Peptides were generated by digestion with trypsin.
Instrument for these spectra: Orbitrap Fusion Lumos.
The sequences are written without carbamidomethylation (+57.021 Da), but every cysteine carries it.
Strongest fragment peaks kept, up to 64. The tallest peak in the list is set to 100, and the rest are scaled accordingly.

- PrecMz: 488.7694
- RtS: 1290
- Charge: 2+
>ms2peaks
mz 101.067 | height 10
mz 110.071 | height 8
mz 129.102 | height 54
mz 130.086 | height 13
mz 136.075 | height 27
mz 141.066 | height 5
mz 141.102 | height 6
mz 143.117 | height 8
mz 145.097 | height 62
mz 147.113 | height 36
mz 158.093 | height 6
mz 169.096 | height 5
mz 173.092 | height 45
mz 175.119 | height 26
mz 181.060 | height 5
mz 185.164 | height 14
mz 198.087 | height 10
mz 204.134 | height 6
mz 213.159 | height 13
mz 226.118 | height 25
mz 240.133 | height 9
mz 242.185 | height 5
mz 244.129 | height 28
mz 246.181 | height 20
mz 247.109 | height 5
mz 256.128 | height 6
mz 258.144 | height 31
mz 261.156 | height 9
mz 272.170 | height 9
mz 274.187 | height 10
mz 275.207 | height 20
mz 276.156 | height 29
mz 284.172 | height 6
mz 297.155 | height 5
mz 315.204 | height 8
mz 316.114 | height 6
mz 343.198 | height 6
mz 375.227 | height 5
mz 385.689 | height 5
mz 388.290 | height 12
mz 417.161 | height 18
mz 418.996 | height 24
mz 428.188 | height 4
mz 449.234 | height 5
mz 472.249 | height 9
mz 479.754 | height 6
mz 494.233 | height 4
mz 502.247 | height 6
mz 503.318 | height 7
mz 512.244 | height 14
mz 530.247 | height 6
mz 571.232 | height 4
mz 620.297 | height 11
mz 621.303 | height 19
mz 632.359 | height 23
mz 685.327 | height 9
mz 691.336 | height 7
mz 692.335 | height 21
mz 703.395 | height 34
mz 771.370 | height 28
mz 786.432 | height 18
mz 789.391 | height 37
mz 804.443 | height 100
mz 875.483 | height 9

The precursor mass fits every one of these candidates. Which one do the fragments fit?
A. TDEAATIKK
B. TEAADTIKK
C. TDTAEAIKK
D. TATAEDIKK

D, i.e. TATAEDIKK. Matched b and y ions: 5 for A, 4 for B, 4 for C and 9 for D.

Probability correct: 99%
Ion assignments: {"y1": 147.11, "y2": 275.21, "y3": 388.29, "y4": 503.32, "y5": 632.36, "y6": 703.40, "y7": 804.44, "y8": 875.48, "b2": 173.09, "y1-H2O": 129.10, "y1-NH3": 130.09, "y6-H2O^2": 343.20, "y7-H2O": 786.43, "b3-H2O": 256.13, "b6-H2O": 571.23, "a2": 145.10, "internal-ATA-H2O": 226.12, "internal-ATA": 244.13, "internal-AED": 316.11, "internal-TAED": 417.16}